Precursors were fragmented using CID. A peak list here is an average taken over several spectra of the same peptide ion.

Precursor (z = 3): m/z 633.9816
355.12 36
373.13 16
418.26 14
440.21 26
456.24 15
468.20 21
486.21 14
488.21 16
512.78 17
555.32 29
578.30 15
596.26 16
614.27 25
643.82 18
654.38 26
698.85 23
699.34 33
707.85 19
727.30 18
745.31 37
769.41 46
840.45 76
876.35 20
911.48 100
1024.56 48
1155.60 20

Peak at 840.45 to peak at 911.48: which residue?
The peaks are 71.03 apart, matching alanine (A) with residue mass 71.04.

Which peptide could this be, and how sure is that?
#1 EQDIQMMLAADVHLGTK (prob. 0.99)

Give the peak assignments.
418.26,y4
555.32,y5 +H
654.38,y6 +V
769.41,y7 +D
840.45,y8 +A
911.48,y9 +A
456.24,y9(2+)
1024.56,y10 +L
512.78,y10(2+)
1155.60,y11 +M
578.30,y11(2+)
643.82,y12(2+) +M
707.85,y13(2+) +Q
373.13,b3 +EQD
486.21,b4 +I
614.27,b5 +Q
745.31,b6 +M
876.35,b7 +M
698.85,y13-18(2+)
699.34,y13-17(2+)
355.12,b3-18
468.20,b4-18
596.26,b5-18
727.30,b6-18
488.21,internal-DIQM

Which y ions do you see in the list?
y4, y5, y6, y7, y8, y9, y10, y11, y12 and y13.

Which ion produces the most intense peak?
The peak at m/z 911.48 is assigned to y9, which represents the last 9 residues (AADVHLGTK), charge 1+.